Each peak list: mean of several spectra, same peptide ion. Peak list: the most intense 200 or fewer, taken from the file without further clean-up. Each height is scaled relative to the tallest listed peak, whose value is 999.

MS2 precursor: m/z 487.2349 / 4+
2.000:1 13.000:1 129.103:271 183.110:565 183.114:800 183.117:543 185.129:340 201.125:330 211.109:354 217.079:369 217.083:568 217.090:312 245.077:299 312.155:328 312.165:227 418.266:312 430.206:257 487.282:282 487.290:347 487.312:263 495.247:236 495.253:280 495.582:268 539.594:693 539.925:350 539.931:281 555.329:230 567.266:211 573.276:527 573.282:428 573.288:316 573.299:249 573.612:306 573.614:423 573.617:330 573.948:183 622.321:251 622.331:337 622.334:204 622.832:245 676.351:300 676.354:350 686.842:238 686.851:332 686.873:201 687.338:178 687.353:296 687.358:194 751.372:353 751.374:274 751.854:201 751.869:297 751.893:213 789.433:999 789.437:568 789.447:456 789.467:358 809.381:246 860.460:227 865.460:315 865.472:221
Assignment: EVTDEEYSKFYHSLAK - 99%
PTMs: none
Calculated monoisotopic mass: 1944.9105 Da
Cleavages seen: 8 of 15
Order not shown by the fragments: E1-V2, Y7-K9, F10-Y11, S13-K16
Labelled peaks:
- 418.266: y4
- 555.329: y5
- 865.460: y7
- 622.331: y10^2+
- 686.851: y11^2+
- 751.372: y12^2+
- 539.594: y13^3+
- 573.276: y14^3+
- 430.206: y14^4+
- 129.103: y1-18
- 211.109: b2-18
- 312.155: b3-18
- 201.125: a2
- 539.925: y13^3+ iso1
- 539.931: y13^3+ iso1
- 622.832: y10^2+ iso1
- 687.353: y11^2+ iso1
- 751.869: y12^2+ iso1

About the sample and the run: Sample organism: Zea mays. Fragmentation by CID.